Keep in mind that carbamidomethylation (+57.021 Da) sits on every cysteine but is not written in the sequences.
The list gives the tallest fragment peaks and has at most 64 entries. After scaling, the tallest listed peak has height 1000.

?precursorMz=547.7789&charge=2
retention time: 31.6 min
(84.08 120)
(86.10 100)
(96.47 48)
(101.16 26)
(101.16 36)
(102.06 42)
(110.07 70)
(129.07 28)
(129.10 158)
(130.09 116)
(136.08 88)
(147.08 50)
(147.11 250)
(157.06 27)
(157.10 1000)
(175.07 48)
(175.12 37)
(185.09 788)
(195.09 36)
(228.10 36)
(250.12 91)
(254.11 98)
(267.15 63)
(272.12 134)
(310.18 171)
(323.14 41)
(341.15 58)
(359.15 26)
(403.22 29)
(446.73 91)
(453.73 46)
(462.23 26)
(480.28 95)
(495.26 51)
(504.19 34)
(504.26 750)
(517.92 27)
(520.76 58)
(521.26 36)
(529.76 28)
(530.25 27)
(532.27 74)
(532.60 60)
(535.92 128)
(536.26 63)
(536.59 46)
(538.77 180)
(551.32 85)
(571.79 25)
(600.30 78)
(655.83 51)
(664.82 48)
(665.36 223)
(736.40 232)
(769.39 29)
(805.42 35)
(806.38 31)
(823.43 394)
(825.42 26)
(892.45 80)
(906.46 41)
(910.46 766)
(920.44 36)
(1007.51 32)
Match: SPSSANAGLYK - very strong, 99%
Molecular formula: C47H75N13O17; Monoisotopic mass: 1093.5404 Da; Matched intensity: 80%; Backbone bonds with an ion: 9 of 10; Species: Pristionchus pacificus
Peak assignments: 84.08: immonium K-NH3, 86.10: immonium L/I, 129.07: internal-AG, 129.10: y1-H2O, 130.09: y1-NH3, 136.08: immonium Y, 147.08: internal-SS-CO, 147.11: y1, 157.06: internal-SS-H2O, 157.10: a2, 175.07: internal-SS, 185.09: b2, 254.11: b3-H2O, 272.12: b3, 310.18: y2, 341.15: b4-H2O, 359.15: b4, 403.22: y8-H2O^2+, 446.73: y9-H2O^2+, 480.28: y4, 495.26: y10-H2O^2+, 504.26: y10^2+, 538.77: parent-H2O^2+, 551.32: y5, 665.36: y6, 736.40: y7, 805.42: y8-H2O, 823.43: y8, 892.45: y9-H2O, 910.46: y9, 1007.51: y10

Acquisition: The study's record names Caenorhabditis briggsae and Pristionchus pacificus. Sample details: material: whole animals (gravid adults); genotype: wild type; treatment: IgG control (rabbit IgG); time: adult; extract: immunoprecipitation. Digestion of the proteins employed trypsin. Spectra were acquired by HCD fragmentation; the instrument was Q Exactive Plus.